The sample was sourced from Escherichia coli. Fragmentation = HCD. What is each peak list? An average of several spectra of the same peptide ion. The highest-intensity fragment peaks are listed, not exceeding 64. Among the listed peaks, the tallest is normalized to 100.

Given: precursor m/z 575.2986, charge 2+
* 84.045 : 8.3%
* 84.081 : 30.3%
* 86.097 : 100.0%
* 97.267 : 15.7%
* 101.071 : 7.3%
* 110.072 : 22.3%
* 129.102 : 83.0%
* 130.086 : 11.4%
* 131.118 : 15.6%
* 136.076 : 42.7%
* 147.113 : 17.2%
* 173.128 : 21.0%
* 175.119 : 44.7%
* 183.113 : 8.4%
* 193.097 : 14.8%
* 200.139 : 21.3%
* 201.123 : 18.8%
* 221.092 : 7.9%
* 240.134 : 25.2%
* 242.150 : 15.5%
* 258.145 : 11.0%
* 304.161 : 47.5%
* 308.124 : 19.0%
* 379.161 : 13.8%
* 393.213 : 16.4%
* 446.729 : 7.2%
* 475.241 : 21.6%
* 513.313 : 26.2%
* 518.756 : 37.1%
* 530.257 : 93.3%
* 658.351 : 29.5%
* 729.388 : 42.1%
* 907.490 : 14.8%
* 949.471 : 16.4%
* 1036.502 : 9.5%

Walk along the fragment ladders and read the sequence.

Neutral mass 1148.583 Da (precursor m/z 575.2986, 2+).

We read the y series from the C-terminus, starting from water plus a proton (19.018):
y1 175.119: +156.101 = R
y2 304.161: +129.042 = E
y4 530.257: +226.096 = possibly E + P
y5 658.351: +128.094 = K
y6 729.388: +71.037 = A
y8 949.471: +220.083 = possibly G + Y
y9 1036.502: +87.031 = S
How far from the last y ion to MH+? 113.09 = L/I

From the N-terminus, the b series, with one proton (1.007) as its origin:
b2 201.123: +200.116 = possibly L/I + S, or T + V
b3 258.145: +57.022 = G

The complement of y 729.388 lies 163.06 from b 258.145: Y

These singly charged ions give only part of the sequence: LSGYAK(226.096 Da)ER. Any L could be I.

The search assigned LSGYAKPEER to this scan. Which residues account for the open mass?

226.096: PE, 226.095 by calculation
Its calculated mass is 1148.583 Da, and the precursor gives 1148.583.

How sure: 0.99
Peak labels: 175.119 -> y1, 304.161 -> y2, 530.257 -> y4, 658.351 -> y5, 729.388 -> y6, 446.729 -> y7 2+, 949.471 -> y8, 475.241 -> y8 2+, 1036.502 -> y9, 518.756 -> y9 2+, 201.123 -> b2, 258.145 -> b3, 183.113 -> b2-H2O, 240.134 -> b3-H2O, 173.128 -> a2, 193.097 -> internal GY-CO, 200.139 -> internal AK, 221.092 -> internal GY, 308.124 -> internal SGY, 379.161 -> internal SGYA, 84.045 -> imm. E-H2O, 84.081 -> imm. K-NH3, 86.097 -> imm. L/I, 136.076 -> imm. Y